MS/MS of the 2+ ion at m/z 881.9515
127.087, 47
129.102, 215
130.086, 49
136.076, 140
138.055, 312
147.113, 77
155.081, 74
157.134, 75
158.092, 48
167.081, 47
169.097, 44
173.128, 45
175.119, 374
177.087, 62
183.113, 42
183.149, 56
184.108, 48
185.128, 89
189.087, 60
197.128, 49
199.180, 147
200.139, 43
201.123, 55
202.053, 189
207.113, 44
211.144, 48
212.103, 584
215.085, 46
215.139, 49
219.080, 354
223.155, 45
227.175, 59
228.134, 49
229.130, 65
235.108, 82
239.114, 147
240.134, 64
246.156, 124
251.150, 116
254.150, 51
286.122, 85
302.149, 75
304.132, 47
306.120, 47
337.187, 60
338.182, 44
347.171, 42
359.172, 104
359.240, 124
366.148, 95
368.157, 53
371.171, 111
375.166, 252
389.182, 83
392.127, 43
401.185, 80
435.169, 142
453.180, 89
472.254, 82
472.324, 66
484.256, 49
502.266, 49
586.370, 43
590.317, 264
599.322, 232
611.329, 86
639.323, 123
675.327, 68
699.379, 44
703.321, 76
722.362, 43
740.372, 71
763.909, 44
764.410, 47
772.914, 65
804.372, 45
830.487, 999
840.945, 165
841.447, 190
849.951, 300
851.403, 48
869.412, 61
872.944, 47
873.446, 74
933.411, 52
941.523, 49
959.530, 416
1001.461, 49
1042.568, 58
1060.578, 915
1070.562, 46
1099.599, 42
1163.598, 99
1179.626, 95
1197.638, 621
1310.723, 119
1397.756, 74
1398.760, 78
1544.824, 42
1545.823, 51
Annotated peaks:
y1 +R	175.119
y2 +A	246.156
y3 +I	359.240
y4 +I	472.324
y5 +N	586.370
y7 +PF	830.487
y8 +E	959.530
y9 +T	1060.578
y10 +H	1197.638
y10²⁺	599.322
y11 +L	1310.723
y12 +S	1397.756
y12²⁺	699.379
y13 +F	1544.824
y13²⁺	772.914
b2 +AM(+15.99)	219.080
b3 +F	366.148
b4 +S	453.180
b6 +LH	703.321
b7 +T	804.372
b8 +E	933.411
y1-NH3	158.092
y2-NH3	229.130
y8-H2O	941.523
y9-H2O	1042.568
y10-H2O	1179.626
y10-H2O²⁺	590.317
y13-H2O²⁺	763.909
b2-CH4SO	155.081
b3-CH4SO	302.149
b4-CH4SO	389.182
b4-H2O	435.169
b5-CH4SO	502.266
b6-CH4SO	639.323
b7-CH4SO	740.372
b8-CH4SO	869.412
a6	675.327
precursor-CH4SO²⁺	849.951
precursor-H2O²⁺	872.944
internal IA-CO	157.134
internal SL-CO	173.128
internal SL-H2O	183.113
internal IA	185.128
internal II-CO	199.180
internal NI-CO	200.139
internal SL	201.123
internal FS-CO	207.113
internal LH-CO	223.155
internal II	227.175
internal NI	228.134
internal FS	235.108
internal HT	239.114
internal LH	251.150
internal SLH	338.182
internal PFN	359.172
internal HTE	368.157
internal PFNI	472.254
y13-H2O²⁺ 13C	764.410
precursor-H2O²⁺ 13C	873.446
y12 13C	1398.760
y13 13C	1545.823
Peptide call: AM(+15.99)FSLHTEPFNIIAR (high)
PTMs: oxidation on M2
Molecular formula: C80H123N21O22S
Monoisotopic mass: 1761.8872 Da
Bonds covered: 12 of 14
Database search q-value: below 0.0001
Source protein: Exported protein (VSAL_I0356, B6EL36)
Observed mass: 1761.888 Da
Residues whose order the peaks leave open: A1-M2, P9-F10

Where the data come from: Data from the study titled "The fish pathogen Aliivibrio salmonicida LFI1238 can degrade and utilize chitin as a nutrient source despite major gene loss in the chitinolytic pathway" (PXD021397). Sample from Aliivibrio salmonicida LFI1238. The sample: strain: LFI1238; medium: minimal medium with 1% beta-chitin as sole carbon source; time: mid-exponential phase. Enzyme used for proteolysis: trypsin. The peptide ions were fragmented by HCD; the mass spectrometer was Q Exactive.